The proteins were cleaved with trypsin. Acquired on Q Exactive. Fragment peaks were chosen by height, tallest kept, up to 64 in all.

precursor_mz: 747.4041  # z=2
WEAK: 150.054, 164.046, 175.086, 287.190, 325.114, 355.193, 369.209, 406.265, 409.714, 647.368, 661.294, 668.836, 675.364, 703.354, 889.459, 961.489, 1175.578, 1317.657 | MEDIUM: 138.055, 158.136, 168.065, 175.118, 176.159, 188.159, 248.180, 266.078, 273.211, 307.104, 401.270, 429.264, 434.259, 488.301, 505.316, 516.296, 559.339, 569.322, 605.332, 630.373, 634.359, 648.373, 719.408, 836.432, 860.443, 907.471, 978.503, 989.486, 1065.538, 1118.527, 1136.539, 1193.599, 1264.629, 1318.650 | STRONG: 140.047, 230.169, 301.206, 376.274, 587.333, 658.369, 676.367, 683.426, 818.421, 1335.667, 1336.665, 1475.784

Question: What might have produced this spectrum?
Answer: [TMT6plex]-AQSAAW[Oxidation]EEK[TMT6plex] (90%)

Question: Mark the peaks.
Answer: cleaved tag (230.169), a1 (273.211), b1 (301.206), y1 (376.274), a2 (401.270), y4-H2O 2+ (409.714), b2 (429.264), a3 (488.301), y2 (505.316), b3 (516.296), a4 (559.339), b4-H2O (569.322), b4 (587.333), a5 (630.373), y3 (634.359), b5 (658.369), y4-H2O (818.421), y4 (836.432), b6 (860.443), y5-H2O (889.459), y5 (907.471), a7 (961.489), y6 (978.503), b7 (989.486), y7 (1065.538), b8 (1118.527), y8-H2O (1175.578), y8 (1193.599)

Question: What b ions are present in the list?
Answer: b1, b2, b3, b4, b5, b6, b7 and b8.